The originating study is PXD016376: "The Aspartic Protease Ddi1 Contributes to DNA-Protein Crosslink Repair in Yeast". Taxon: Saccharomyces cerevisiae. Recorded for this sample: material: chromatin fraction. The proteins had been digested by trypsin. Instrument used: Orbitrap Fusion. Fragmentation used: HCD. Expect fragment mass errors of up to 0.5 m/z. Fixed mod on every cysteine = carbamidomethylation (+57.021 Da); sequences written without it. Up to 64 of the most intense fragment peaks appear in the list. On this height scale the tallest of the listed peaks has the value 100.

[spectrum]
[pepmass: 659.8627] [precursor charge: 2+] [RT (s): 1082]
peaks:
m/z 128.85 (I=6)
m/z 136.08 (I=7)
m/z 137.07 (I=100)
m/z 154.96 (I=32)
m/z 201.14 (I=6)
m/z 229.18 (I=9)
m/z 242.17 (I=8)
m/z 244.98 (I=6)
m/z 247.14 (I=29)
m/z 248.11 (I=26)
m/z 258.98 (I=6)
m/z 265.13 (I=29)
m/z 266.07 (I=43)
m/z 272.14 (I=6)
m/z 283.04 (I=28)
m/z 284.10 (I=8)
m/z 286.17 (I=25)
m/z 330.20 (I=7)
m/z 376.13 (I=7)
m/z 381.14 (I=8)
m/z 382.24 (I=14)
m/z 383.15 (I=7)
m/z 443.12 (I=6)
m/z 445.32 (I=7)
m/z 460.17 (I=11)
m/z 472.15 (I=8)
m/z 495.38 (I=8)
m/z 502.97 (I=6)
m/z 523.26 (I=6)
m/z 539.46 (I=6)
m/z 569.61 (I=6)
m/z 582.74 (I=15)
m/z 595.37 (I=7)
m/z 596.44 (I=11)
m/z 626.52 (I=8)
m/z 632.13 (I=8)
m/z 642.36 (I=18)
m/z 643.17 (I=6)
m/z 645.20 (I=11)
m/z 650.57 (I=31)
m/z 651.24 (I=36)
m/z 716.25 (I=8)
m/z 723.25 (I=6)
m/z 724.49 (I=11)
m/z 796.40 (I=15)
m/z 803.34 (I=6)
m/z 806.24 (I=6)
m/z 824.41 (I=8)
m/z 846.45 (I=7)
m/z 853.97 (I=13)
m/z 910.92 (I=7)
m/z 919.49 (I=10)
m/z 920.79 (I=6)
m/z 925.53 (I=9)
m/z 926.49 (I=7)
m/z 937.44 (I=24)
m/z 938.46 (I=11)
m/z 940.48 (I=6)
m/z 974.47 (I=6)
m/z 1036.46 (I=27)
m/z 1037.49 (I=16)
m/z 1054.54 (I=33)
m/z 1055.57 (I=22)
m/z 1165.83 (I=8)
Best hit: K[Label:13C(6)15N(2)]QEEAETLVQK[Label:13C(6)15N(2)], 0.99
PTMs: a heavy SILAC label on K1 and a heavy SILAC label on K11
Molecular formula: C43[13C]12H95N11[15N]4O21
Monoisotopic mass: 1317.7111 Da
Backbone bonds with an ion: 8 of 10
Taxon: Saccharomyces cerevisiae
Neutral mass: 1317.711 Da
Ion assignments: 137.07 (y1-H2O) | 154.96 (y1) | 247.14 (b2-H2O) | 265.13 (b2) | 266.07 (y2-NH3) | 283.04 (y2) | 376.13 (b3-H2O) | 382.24 (y3) | 495.38 (y4) | 523.26 (b4) | 582.74 (b10²⁺ or y10-H2O²⁺) | 596.44 (y5) | 651.24 (precursor-H2O²⁺) | 723.25 (b6) | 796.40 (y7) | 806.24 (b7-H2O) | 824.41 (b7) | 919.49 (b8-H2O) | 925.53 (y8) | 926.49 (y8+i) | 937.44 (b8) | 938.46 (b8+i) | 1036.46 (b9) | 1054.54 (y9) | 1055.57 (y9+i)